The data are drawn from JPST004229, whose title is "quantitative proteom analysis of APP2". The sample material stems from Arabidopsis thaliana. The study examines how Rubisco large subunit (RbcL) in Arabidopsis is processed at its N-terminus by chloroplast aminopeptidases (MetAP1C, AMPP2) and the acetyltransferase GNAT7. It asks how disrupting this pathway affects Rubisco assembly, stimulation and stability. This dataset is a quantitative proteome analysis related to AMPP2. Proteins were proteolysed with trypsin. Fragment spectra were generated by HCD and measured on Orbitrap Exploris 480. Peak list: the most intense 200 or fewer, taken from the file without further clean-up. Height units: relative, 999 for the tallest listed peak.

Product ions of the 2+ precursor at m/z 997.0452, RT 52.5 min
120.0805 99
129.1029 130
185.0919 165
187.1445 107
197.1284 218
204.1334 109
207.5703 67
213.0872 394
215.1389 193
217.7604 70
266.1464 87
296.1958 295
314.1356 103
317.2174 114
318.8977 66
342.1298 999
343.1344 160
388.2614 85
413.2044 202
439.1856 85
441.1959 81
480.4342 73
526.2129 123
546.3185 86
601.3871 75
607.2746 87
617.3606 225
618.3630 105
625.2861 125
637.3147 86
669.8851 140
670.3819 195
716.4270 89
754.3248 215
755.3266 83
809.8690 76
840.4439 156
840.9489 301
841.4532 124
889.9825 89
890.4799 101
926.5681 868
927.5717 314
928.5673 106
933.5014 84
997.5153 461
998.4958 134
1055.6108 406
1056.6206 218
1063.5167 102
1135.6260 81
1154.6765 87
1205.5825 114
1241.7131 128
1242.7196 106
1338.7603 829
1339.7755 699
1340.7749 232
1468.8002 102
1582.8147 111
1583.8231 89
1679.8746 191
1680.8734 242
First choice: LTVPDEPSVEPLVAASALGK - very high
Modifications: none
Precursor mass error: -1.0 ppm
Share of listed intensity explained: 74%
Bond coverage: 14 of 19
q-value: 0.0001
Assignments: 129.1029 -> y1-H2O, 185.0919 -> internal-PS, 187.1445 -> a2, 197.1284 -> b2-H2O, 204.1334 -> y2, 213.0872 -> internal-PD, 215.1389 -> b2, 296.1958 -> b3-H2O, 314.1356 -> internal-EPS, 317.2174 -> y3, 342.1298 -> internal-PDE, 343.1344 -> internal-PDE M+1, 388.2614 -> y4, 413.2044 -> internal-TVPD, 441.1959 -> internal-VPDE, 526.2129 -> internal-PDEPS, 546.3185 -> y6, 617.3606 -> y7, 618.3630 -> y7 M+1, 625.2861 -> internal-PDEPSV, 637.3147 -> b6-H2O, 669.8851 -> y14^2, 670.3819 -> y14^2 M+1, 716.4270 -> y8, 840.4439 -> y17^2, 840.9489 -> y17^2 M+1, 841.4532 -> y17^2 M+2, 889.9825 -> y18^2, 890.4799 -> y18^2 M+1, 926.5681 -> y10, 927.5717 -> y10 M+1, 928.5673 -> y10 M+2, 1055.6108 -> y11, 1056.6206 -> y11 M+1, 1154.6765 -> y12, 1241.7131 -> y13, 1242.7196 -> y13 M+1, 1338.7603 -> y14, 1582.8147 -> y16, 1583.8231 -> y16 M+1, 1679.8746 -> y17, 1680.8734 -> y17 M+1